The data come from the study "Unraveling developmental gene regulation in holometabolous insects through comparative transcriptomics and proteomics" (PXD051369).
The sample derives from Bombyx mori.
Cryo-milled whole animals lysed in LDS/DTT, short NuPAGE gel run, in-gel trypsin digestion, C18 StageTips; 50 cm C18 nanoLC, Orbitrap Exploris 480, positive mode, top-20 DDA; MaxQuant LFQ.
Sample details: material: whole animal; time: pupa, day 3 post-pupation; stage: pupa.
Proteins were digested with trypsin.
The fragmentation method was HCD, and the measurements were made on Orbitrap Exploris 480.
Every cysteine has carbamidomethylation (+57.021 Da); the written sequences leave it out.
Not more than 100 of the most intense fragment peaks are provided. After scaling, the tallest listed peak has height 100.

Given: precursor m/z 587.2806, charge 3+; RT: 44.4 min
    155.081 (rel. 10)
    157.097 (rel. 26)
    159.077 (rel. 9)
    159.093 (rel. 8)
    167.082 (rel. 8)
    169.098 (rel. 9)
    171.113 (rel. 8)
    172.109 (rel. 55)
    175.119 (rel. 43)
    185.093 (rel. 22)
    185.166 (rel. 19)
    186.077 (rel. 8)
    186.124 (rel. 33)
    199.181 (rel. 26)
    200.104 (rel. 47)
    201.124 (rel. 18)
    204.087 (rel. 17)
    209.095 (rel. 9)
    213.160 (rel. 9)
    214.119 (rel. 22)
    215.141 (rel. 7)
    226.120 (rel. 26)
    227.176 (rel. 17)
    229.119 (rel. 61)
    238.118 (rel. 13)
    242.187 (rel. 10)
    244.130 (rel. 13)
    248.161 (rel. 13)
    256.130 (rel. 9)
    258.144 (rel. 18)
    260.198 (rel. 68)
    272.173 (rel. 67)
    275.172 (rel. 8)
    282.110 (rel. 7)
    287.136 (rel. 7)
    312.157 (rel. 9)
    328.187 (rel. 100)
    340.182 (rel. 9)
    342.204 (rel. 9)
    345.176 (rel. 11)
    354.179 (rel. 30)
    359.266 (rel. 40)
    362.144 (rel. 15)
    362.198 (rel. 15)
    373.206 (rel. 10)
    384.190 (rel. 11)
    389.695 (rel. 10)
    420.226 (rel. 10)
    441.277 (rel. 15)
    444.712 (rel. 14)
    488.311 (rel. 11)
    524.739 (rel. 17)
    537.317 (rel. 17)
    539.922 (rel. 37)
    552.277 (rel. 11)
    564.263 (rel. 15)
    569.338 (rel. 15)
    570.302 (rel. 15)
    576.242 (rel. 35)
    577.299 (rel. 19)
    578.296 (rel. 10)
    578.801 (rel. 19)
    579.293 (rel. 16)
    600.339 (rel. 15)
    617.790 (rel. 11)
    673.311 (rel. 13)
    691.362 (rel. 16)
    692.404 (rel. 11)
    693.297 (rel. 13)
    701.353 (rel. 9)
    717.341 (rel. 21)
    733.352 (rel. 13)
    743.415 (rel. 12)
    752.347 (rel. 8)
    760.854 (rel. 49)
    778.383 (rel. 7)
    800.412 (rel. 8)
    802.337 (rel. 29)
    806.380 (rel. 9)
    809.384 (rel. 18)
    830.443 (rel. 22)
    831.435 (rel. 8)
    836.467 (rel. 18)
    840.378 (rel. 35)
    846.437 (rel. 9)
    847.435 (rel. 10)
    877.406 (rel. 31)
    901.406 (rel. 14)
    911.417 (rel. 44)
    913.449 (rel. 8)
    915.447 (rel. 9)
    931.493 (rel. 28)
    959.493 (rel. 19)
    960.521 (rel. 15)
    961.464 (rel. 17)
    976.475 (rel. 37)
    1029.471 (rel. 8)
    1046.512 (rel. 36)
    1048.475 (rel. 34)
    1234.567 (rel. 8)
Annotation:
  248.161 y2
  345.176 y3-NH3
  362.198 y3
  524.739 y9++
  539.922 y15+++
  564.263 y5
  617.790 y11++
  673.311 y12-NH3++
  693.297 y6
  717.341 y13++
  752.347 y14-NH3++
  760.854 y14++
  809.384 y15++
  840.378 y7
  911.417 y8
  1048.475 y9
  1234.567 y11
Ranking:
1) AAPSAQSVHAFESDNTK (99%)
Theoretical neutral mass: 1758.8173 Da | Precursor mass error: +1.5 ppm | Backbone bonds with an ion: 11 of 16 | Protein's organism: Bombyx mori | Neutral mass: 1758.820 Da | Stretches of unproven order: A5-Q6, S7-V8, S13-D14, T16-K17